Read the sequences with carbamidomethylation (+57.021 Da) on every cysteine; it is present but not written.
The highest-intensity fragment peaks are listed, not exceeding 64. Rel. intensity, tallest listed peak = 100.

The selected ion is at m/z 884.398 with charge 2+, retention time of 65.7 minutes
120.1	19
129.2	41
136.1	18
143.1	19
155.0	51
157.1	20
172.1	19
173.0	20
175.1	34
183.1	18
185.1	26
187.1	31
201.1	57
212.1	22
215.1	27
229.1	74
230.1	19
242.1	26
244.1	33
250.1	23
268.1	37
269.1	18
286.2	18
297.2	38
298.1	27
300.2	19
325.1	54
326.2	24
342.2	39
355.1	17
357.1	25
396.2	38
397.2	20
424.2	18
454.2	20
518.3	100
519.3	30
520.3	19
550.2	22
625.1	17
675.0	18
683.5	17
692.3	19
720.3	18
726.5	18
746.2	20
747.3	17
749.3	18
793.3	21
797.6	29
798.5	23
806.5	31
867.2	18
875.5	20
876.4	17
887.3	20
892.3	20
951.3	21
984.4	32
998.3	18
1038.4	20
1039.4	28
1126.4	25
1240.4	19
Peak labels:
m/z 175.1: y1
m/z 518.3: y4
m/z 951.3: y8
m/z 1038.4: y9
m/z 229.1: b2
m/z 342.2: b3
m/z 157.1: y1-H2O
m/z 201.1: a2
m/z 875.5: p-H2O^2
m/z 120.1: immonium F
m/z 519.3: y4+i
Peptide call: DLIASDDSGM[Oxidation]NDPFVR
Est. probability: 0.90
Other possibilities: none
Mods: oxidation on M10
Theoretical neutral mass: 1766.7781 Da
Intensity explained: 25%
Cleavages seen: 6 of 15
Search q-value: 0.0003
From protein: C2 domain-containing protein (A0A913YG55)
Position in protein: 894-909
Taxon: Exaiptasia diaphana
Observed mass: 1766.781 Da
Order not fixed by the main ion series: D1-L2, A4-D7, G9-D12, P13-V15

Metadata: Species of origin: Exaiptasia diaphana. Conditions of this sample: material: host tissue fraction (symbionts removed). The proteins underwent trypsin digestion. Run on Orbitrap Fusion Lumos, fragmented with HCD. Fragments were measured at unit resolution, so match them within 0.5 m/z.